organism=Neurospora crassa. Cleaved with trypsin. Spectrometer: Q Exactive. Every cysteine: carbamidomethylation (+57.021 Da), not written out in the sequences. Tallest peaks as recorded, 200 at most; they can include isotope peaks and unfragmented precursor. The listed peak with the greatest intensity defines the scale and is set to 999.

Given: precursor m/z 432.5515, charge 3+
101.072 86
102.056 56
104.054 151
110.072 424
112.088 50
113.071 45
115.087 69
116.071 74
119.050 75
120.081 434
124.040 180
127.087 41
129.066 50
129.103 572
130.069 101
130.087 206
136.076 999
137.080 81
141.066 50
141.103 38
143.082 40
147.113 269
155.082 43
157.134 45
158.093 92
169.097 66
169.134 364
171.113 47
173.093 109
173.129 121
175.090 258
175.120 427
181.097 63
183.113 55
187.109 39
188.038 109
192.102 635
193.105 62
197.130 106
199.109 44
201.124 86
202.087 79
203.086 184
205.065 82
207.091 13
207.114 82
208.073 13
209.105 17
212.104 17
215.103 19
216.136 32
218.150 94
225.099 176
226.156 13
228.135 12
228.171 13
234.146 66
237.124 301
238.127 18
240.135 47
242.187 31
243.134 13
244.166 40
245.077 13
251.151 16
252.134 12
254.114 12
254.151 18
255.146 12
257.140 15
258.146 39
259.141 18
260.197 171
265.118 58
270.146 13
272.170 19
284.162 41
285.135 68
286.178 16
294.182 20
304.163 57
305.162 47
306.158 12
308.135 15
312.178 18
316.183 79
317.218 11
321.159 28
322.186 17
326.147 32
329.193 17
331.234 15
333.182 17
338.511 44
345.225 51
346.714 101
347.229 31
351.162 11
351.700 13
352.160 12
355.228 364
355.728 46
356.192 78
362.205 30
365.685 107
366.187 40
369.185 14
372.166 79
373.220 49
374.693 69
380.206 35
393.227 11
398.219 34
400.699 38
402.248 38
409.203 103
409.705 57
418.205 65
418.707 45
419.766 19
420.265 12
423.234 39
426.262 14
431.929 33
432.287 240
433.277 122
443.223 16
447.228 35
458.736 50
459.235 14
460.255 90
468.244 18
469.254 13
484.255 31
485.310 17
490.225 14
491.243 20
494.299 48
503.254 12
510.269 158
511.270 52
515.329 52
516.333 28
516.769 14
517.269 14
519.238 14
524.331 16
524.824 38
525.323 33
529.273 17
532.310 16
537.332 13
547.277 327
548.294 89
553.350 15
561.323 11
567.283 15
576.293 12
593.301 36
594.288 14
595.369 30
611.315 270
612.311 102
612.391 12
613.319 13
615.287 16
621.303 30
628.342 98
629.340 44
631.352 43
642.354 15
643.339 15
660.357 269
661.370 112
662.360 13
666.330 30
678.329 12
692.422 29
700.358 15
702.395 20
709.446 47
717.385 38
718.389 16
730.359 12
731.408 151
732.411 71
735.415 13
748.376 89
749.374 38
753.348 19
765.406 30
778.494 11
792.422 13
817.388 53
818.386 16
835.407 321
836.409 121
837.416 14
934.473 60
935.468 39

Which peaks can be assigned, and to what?
175.12 → y1
322.19 → y2
423.23 → y3
510.27 → y4
611.32 → y5
306.16 → y5^2+
748.38 → y6
374.69 → y6^2+
835.41 → y7
418.21 → y7^2+
934.47 → y8
265.12 → b2
158.09 → y1-NH3
305.16 → y2-NH3
593.30 → y5-H2O
594.29 → y5-NH3
730.36 → y6-H2O
365.69 → y6-H2O^2+
817.39 → y7-H2O
409.20 → y7-H2O^2+
458.74 → y8-H2O^2+
443.22 → b4-H2O
237.12 → a2
284.16 → int(PVS)
308.14 → int(SHT-H2O)
326.15 → int(SHT)
110.07 → Imm-H
112.09 → Imm-R-NH3
120.08 → Imm-F
136.08 → Imm-Y
137.08 → Imm-Y isotope
238.13 → a2 isotope
366.19 → y6-H2O^2+ isotope
409.71 → y7-H2O^2+ isotope
418.71 → y7^2+ isotope
459.24 → y8-H2O^2+ isotope
511.27 → y4 isotope
749.37 → y6 isotope
818.39 → y7-H2O isotope
836.41 → y7 isotope
837.42 → y7 2nd isotope
935.47 → y8 isotope

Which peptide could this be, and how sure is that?
YTPVSHTSTFR (0.99)

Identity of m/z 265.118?
Assignment for m/z 265.118: b2, i.e. the first 2 residues (YT), charge 1+.